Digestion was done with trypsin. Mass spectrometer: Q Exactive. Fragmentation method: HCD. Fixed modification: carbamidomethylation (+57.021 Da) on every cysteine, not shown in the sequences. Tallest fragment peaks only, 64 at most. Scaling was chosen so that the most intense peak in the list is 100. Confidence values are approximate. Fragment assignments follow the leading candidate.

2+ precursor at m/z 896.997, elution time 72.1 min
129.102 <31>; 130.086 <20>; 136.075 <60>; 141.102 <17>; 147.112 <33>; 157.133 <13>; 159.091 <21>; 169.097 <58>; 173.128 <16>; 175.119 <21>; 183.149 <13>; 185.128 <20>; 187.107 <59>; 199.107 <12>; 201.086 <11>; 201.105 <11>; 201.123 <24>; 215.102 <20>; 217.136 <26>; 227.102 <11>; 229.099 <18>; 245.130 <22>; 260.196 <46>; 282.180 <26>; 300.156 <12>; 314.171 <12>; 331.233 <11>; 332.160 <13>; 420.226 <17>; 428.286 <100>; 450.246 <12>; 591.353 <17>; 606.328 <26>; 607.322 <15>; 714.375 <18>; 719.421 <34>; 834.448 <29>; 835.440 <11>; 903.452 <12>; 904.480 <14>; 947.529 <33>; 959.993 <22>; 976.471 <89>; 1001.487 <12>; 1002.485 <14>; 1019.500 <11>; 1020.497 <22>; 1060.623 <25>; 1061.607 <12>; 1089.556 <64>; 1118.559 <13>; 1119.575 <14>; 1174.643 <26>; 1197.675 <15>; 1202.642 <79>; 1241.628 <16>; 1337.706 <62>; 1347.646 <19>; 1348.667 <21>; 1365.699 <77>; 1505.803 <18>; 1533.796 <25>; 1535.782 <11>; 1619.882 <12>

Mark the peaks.
| m/z | ion |
|---|---|
| 129.10 | y1-H2O |
| 130.09 | y1-NH3 |
| 136.08 | immonium Y |
| 141.10 | int PA-CO |
| 147.11 | y1 |
| 157.13 | int AI-CO |
| 169.10 | int PA |
| 173.13 | a2 |
| 185.13 | int AI |
| 201.12 | b2 |
| 260.20 | y2 |
| 282.18 | int PAI |
| 331.23 | y3 |
| 332.16 | int YPA |
| 428.29 | y4 |
| 591.35 | y5 |
| 714.38 | b6 |
| 976.47 | b8 |
| 1061.61 | y9-H2O |
| 1089.56 | b9 |
| 1174.64 | a10 |
| 1202.64 | b10 |
| 1337.71 | a11 |
| 1348.67 | b11-NH3 |
| 1365.70 | b11 |
| 1505.80 | a13 |
| 1533.80 | b13 |

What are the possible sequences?
SIDRLEFDLLYPAIK
Confidence in the match: 99%